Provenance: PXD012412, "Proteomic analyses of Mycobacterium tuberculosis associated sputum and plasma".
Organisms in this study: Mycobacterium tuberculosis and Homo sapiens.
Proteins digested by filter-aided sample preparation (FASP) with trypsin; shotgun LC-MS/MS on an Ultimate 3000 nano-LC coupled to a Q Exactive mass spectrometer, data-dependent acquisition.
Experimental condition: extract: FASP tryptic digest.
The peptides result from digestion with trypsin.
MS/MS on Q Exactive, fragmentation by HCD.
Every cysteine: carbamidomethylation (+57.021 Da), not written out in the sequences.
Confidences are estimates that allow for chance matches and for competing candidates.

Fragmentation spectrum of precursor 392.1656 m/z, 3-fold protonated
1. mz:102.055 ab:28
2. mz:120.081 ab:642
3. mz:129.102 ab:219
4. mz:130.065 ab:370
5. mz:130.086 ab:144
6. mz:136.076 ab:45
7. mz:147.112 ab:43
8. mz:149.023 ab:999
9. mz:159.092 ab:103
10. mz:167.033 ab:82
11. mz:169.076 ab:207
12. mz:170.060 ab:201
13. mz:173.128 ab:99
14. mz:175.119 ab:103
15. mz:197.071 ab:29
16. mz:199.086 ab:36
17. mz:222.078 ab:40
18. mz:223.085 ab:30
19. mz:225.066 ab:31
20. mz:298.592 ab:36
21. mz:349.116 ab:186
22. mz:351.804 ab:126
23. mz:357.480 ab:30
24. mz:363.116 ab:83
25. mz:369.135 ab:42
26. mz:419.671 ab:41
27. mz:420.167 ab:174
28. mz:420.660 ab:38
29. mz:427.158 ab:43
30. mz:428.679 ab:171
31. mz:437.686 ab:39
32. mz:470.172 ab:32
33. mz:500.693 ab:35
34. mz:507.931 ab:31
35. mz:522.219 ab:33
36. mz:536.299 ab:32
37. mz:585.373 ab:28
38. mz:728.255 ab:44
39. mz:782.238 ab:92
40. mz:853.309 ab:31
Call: NWEQEGVFK, carrying a calcium ion in place of two protons (+37.947 Da) at an undetermined site [30%]
Ion assignments: 147.112 (y1) | 437.686 (y7(2+)) | 782.238 (b6) | 129.102 (y1-H2O) | 130.086 (y1-NH3) | 428.679 (y7-H2O(2+)) | 522.219 (y8-NH3(2+)) | 102.055 (imm. E) | 120.081 (imm. F) | 159.092 (imm. W)